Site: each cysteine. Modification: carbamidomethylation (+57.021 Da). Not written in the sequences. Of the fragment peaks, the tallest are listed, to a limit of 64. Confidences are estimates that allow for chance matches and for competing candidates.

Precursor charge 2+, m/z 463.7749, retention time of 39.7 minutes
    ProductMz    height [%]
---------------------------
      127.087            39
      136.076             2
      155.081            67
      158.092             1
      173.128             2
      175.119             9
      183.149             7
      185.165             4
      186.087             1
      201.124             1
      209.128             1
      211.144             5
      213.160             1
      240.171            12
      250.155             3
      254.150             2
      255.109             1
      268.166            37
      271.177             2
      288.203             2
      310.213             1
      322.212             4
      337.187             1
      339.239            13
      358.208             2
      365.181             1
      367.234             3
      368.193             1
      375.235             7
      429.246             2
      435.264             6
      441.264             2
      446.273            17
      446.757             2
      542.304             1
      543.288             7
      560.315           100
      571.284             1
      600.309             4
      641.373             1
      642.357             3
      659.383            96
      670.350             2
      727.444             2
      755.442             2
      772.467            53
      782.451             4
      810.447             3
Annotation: [(175.119, "y1"), (288.203, "y2"), (375.235, "y3"), (446.273, "y4"), (560.315, "y5"), (659.383, "y6"), (772.467, "y7"), (435.264, "y8++"), (155.081, "b2"), (268.166, "b3"), (367.234, "b4"), (158.092, "y1-NH3"), (271.177, "y2-NH3"), (358.208, "y3-NH3"), (429.246, "y4-NH3"), (542.304, "y5-H2O"), (543.288, "y5-NH3"), (641.373, "y6-H2O"), (642.357, "y6-NH3"), (755.442, "y7-NH3"), (250.155, "b3-H2O"), (127.087, "a2"), (240.171, "a3"), (339.239, "a4"), (173.128, "int(SL-CO)"), (183.149, "int(PL-CO)"), (185.165, "int(LV-CO)"), (186.087, "int(NA)"), (201.124, "int(SL)"), (211.144, "int(PL)"), (213.160, "int(LV)"), (310.213, "int(PLV)")]
Match: GPLVNASLR (0.99)
Formula: C40H71N13O12
Mass error: +0.8 ppm
Explained intensity: 94%
Taxon: Mus musculus
Residues the ladder does not order: none

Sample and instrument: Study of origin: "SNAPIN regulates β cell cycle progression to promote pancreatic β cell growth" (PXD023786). The sample analysed here came from Mus musculus. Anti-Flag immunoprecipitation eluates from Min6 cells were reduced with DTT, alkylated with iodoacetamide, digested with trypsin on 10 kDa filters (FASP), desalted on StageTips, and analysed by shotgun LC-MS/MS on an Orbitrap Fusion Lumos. The sample: strain: Min6; material: pancreatic beta cell line cells; treatment: anti-Flag pull-down; extract: Flag immunoprecipitation eluate. The peptides result from digestion with trypsin. The instrument in this experiment was Orbitrap Fusion Lumos; ions were fragmented by HCD.